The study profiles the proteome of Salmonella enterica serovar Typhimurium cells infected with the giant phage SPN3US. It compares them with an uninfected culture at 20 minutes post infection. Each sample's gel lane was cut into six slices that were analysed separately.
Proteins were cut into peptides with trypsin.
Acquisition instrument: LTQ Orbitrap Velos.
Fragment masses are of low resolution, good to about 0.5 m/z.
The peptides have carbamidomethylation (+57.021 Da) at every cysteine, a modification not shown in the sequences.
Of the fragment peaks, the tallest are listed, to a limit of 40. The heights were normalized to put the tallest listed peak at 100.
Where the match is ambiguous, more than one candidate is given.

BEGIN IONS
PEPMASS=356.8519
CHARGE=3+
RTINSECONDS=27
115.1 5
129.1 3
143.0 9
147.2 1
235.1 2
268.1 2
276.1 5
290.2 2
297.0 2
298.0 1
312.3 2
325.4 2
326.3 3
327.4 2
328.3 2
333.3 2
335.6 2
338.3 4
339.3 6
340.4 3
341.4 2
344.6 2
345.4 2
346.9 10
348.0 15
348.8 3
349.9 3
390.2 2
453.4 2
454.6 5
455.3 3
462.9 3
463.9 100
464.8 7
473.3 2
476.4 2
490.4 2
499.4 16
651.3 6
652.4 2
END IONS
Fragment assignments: y(3) (453.4), y(5) (651.3), y(5)++ (326.3), y(7)++ (463.9), y(8)++ (499.4), b(2) (143.0), a(2) (115.1), y(5) M+1 (652.4)
What it could be:
- AAFKPTYDR: near certain
Modifications: none; Precursor mass error: -5.7 ppm; Intensity explained: 58%; Bonds covered: 4 of 8; Observed mass: 1067.534 Da; Residues the ladder does not order: F3-K4, P5-T6, Y7-R9